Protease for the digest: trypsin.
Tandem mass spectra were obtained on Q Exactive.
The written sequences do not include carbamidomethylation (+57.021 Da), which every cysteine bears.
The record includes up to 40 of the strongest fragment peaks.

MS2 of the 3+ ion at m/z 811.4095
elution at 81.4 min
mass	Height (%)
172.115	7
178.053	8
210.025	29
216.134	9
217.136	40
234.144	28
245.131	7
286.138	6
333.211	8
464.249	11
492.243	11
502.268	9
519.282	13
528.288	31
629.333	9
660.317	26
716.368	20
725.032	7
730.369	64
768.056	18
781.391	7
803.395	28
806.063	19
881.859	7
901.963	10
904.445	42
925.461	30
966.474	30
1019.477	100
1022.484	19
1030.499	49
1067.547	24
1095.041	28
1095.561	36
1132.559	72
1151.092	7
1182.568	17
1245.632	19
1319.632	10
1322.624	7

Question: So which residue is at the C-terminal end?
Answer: Lysine [K].

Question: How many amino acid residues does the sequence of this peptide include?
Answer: Residues: 21.

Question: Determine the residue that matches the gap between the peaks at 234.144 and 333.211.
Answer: It works out to 99.067, which fits valine (V) (residue mass 99.068).

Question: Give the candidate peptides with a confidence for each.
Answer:
  MLKEELQQLHEQGSYVGEVSK (confidence 0.99)

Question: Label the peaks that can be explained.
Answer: 216.134: y2-H2O | 217.136: a2 | 234.144: y2 | 245.131: b2 | 286.138: internal-VGE | 333.211: y3 | 492.243: b8-NH3++ | 502.268: b4 | 519.282: y5 | 660.317: y12++ | 925.461: y9 | 1030.499: y18++ | 1151.092: y20++ | 1182.568: y11 | 1319.632: y12

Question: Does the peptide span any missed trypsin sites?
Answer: Missed after K3; count 1.

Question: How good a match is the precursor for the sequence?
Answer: The calculated m/z comes out at 811.4091, for an error of +0.6 ppm.